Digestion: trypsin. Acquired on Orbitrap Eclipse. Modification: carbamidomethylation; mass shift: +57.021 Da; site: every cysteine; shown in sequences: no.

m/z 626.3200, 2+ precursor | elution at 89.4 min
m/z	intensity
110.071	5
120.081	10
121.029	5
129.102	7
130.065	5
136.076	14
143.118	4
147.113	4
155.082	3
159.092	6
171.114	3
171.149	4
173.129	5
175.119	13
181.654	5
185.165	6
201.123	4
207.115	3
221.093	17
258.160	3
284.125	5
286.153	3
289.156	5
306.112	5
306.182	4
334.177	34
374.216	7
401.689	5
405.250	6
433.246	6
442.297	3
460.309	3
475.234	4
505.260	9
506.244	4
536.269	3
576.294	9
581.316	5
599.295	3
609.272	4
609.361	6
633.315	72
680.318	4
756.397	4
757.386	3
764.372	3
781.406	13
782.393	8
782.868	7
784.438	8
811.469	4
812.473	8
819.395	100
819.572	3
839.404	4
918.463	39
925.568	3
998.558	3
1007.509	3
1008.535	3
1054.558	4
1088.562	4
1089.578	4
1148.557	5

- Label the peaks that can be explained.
  175.12 (y1); 374.22 (y4); 505.26 (y5); 576.29 (y6); 633.32 (y7); 819.40 (y8); 918.46 (y9); 1088.56 (y11); 221.09 (b2); 334.18 (b3); 433.25 (b4); 401.69 (y8-NH3²⁺); 306.18 (a3); 405.25 (a4); 143.12 (int. GI-CO); 171.11 (int. GI); 258.16 (int. VW-CO); 286.15 (int. VW); 136.08 (imm Y); 159.09 (imm W)

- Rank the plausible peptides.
  YGIVWGAMGAAR
Confidence in the match: 99%

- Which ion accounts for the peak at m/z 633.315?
  Peak at m/z 633.315, assigned y7: the last 7 residues (GAMGAAR), charge 1+.

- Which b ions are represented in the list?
  b2, b3 and b4.

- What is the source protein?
  Acyl-CoA dehydrogenase FadE7 (fadE7, P95208), residues 255 to 266.